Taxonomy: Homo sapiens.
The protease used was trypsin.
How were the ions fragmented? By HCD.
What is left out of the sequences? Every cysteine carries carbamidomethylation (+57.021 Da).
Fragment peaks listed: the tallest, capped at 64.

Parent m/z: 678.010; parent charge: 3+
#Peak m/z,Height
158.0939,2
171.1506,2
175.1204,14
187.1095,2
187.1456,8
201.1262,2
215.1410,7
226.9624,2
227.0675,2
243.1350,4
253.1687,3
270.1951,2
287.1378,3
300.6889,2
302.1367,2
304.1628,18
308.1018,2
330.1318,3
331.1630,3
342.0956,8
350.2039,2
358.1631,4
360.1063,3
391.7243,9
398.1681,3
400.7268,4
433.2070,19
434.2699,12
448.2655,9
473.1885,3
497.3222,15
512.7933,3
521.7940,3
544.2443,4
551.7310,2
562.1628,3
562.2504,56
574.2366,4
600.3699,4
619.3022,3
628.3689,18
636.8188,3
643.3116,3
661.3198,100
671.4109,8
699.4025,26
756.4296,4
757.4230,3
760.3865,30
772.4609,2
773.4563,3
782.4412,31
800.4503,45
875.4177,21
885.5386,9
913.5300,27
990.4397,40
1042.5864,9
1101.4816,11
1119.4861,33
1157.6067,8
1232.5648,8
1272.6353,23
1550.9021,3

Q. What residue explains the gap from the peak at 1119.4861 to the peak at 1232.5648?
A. Taking the difference yields 113.0787, in agreement with leucine or isoleucine (L/I), residue mass 113.0841.

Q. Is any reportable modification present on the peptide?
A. Negative.

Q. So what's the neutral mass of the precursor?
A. It is 2031.008 Da, since (m/z − 1.00728) × 3 gives that value.

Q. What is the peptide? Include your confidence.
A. LRVQMATLEDDVVEEER, probability 99%

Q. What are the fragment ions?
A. y(5) at 661.3198, y(4) at 562.2504, b(7) at 800.4503, y(8) at 990.4397, y(9) at 1119.4861, b(7)-18 at 782.4412, y(6) at 760.3865, b(8) at 913.5300, b(6) at 699.4025, b(11) at 1272.6353, y(7) at 875.4177, y(3) at 433.2070, b(5) at 628.3689, y(2) at 304.1628, b(4) at 497.3222, y(1) at 175.1204, y(9)-18 at 1101.4816, b(8)-18(2+) at 448.2655, b(7)-18(2+) at 391.7243, b(9) at 1042.5864, a(8) at 885.5386, EDD-18 internal at 342.0956, TL-28 internal at 187.1456, b(10) at 1157.6067, y(10) at 1232.5648, a(6) at 671.4109, TL internal at 215.1410, b(7)(2+) at 400.7268, y(4)-18 at 544.2443, a(5) at 600.3699, LE internal at 243.1350, LED internal at 358.1631, y(5)-18 at 643.3116, DDV internal at 330.1318, b(9)(2+) at 521.7940, y(2)-17 at 287.1378, b(2)-17 at 253.1687, EDD internal at 360.1063, y(5)(2+) at 331.1630, b(11)(2+) at 636.8188, LEDD internal at 473.1885, b(9)-18(2+) at 512.7933, b(2) at 270.1951, y(9)-17(2+) at 551.7310, b(6)(2+) at 350.2039, y(1)-17 at 158.0939

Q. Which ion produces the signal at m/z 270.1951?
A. m/z 270.1951 is b(2): the first 2 residues (LR), charge 1+.

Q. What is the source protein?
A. Interleukin-9 receptor (IL9R, Q01113), residues 224 to 240.

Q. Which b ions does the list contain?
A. b2, b4, b5, b6, b7, b8, b9, b10 and b11.